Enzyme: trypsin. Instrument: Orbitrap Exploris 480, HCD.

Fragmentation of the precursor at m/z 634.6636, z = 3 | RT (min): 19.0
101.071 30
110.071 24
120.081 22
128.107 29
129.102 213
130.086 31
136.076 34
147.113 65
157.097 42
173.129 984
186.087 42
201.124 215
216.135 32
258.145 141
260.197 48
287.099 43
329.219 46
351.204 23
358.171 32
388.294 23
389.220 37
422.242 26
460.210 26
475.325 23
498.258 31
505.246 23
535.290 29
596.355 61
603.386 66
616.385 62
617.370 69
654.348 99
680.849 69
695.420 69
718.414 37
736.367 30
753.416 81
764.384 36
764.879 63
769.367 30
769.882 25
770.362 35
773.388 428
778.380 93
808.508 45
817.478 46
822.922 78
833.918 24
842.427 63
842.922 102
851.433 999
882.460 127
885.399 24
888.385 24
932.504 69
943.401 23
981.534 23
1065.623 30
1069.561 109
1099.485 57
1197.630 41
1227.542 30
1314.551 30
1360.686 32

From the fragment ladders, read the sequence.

The neutral mass calculated from the precursor m/z 634.6636 and charge 3+ is 1900.969 Da.

y ions, from the C-terminus, starting at water plus a proton (19.018):
y1 147.113: +128.095 = K
y2 260.197: +113.084 = L/I
y3 388.294: +128.097 = K
y4 475.325: +87.031 = S
y5 603.386: +128.061 = Q
y6 718.414: +115.028 = D
y7 817.478: +99.064 = V
y8 932.504: +115.026 = D
y9 1069.561: +137.057 = H
y10 1197.630: +128.069 = Q
y11 1360.686: +163.056 = Y
Gap between the last y ion and the whole peptide (MH+): 541.29 = an open gap

b series | from N-terminus | start H+ (1.007):
b2 201.124: +200.117 = a gap consistent with L/I + S, or T + V
b3 258.145: +57.021 = G

b 258.145 plus y 1360.686 differs from the neutral mass plus two protons by 284.15 = a gap consistent with Q + R

So far the sequence reads [200.117]G[284.15]YQHDVDQSKLK, with masses in place of the unread parts. Any L could be I.

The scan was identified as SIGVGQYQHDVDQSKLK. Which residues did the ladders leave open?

- SI: calculated 200.116, observed 200.117
- VGQ: calculated 284.148, observed 284.15
Calculated mass 1900.964 Da; observed 1900.969 Da.

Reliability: 99%
Interpreted peaks:
851.433 → y15^2
173.129 → a2
773.388 → y13^2
201.124 → b2
129.102 → y1-H2O
258.145 → b3
1069.561 → y9
842.922 → y15-NH3^2
822.922 → y14^2
680.849 → y11^2
932.504 → y8
603.386 → y5
147.113 → y1
764.879 → y13-NH3^2
842.427 → y15-H2O^2
260.197 → y2
329.219 → internal-SKL
817.478 → y7
157.097 → internal-GV
186.087 → internal-GQ
1197.630 → y10
718.414 → y6
764.384 → y13-H2O^2
136.076 → immonium Y
1360.686 → y11
216.135 → internal-SK
130.086 → y1-NH3
736.367 → y12-NH3^2
101.071 → immonium Q
535.290 → y9^2
110.071 → immonium H
388.294 → y3
475.325 → y4